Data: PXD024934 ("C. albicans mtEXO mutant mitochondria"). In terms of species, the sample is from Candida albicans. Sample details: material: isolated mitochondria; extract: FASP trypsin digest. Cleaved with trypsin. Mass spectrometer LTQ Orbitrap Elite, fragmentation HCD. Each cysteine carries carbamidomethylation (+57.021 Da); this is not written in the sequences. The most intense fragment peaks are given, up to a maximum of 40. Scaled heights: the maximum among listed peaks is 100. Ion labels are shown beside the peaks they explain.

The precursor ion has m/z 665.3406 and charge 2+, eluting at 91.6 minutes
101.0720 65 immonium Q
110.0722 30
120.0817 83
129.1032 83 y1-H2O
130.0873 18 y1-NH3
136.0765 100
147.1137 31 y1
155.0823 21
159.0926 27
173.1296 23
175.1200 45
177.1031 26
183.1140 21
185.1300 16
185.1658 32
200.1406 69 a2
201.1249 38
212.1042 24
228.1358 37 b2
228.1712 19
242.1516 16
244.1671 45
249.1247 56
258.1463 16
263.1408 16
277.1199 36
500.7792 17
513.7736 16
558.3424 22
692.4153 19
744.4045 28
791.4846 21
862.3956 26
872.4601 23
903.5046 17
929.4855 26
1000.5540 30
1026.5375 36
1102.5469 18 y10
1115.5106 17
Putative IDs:
* NLADLAQDIDNK (0.60)